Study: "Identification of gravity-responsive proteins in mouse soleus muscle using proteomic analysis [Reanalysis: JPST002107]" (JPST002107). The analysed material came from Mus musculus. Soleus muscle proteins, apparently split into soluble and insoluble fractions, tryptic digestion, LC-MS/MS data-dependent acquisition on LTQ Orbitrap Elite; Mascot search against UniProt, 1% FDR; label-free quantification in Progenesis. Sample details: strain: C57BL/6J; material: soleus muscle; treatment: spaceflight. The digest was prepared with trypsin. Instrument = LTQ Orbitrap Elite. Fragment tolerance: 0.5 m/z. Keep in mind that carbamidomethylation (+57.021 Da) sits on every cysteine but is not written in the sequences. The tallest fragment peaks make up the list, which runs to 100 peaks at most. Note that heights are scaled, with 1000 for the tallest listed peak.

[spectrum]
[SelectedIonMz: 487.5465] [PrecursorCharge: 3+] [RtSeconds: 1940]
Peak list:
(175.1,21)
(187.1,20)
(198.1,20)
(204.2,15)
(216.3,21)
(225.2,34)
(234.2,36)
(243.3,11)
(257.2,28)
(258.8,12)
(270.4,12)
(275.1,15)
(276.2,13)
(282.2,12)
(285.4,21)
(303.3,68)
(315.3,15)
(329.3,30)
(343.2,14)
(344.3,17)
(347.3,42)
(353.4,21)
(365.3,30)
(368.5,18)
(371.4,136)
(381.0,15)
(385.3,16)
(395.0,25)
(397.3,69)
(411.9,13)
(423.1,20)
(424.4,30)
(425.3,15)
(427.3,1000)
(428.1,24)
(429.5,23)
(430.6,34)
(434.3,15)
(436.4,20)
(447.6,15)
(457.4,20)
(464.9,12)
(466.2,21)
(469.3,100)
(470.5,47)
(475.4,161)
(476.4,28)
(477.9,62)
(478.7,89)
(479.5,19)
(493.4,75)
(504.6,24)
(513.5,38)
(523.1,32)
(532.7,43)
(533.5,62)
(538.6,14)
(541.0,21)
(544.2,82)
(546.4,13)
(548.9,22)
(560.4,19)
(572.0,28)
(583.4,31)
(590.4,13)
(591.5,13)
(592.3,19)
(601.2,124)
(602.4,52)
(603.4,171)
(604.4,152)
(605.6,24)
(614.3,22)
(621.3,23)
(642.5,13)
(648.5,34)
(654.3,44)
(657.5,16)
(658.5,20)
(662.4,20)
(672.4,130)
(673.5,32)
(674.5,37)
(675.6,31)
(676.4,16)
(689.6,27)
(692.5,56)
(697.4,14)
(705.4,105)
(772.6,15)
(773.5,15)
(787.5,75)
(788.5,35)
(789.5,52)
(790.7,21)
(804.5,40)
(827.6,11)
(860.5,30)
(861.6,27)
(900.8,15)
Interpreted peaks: none made
ID: not identified
Neutral mass: 1459.618 Da